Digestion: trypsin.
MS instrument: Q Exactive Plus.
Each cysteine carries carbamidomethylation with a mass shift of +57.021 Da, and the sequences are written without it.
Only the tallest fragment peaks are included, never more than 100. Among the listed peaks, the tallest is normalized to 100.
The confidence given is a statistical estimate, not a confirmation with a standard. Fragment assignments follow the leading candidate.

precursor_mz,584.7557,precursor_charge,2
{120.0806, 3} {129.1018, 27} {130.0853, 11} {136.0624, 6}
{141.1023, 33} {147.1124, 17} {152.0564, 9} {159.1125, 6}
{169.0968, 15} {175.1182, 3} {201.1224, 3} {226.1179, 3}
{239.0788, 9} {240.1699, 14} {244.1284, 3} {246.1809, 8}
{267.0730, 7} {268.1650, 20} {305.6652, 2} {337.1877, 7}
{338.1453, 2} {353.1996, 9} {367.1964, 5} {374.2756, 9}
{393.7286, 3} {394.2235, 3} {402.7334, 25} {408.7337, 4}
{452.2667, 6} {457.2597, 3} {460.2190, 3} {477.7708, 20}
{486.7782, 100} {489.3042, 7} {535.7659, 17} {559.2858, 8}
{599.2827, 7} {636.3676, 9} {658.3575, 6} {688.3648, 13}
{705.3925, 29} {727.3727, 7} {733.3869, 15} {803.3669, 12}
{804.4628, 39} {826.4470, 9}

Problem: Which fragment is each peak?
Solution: y1 +K = 147.1124; y2 +V = 246.1809; y3 +K = 374.2756; y4 +D = 489.3042; y5 +F = 636.3676; y6 +S(ph) = 803.3669; b2 +S(ph)V = 267.0730; y1-H2O = 129.1018; y1-NH3 = 130.0853; y6-H3PO4 = 705.3925; y6-H3PO4++ = 353.1996; y7-H3PO4 = 804.4628; y7-H3PO4++ = 402.7334; y8-H3PO4++ = 452.2667; b2-H3PO4 = 169.0968; b3-H3PO4 = 268.1650; a2 = 239.0788; a3 = 338.1453; parent-H3PO4++ = 535.7659; int(DK) = 244.1284; imm(F) = 120.0806

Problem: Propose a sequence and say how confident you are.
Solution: S(ph)VVS(ph)FDKVK
Match probability: 0.99
Could also be: n/a

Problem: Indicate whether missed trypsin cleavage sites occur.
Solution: Number missed: 1, directly after K7.

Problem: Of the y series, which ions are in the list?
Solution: y1, y2, y3, y4, y5 and y6.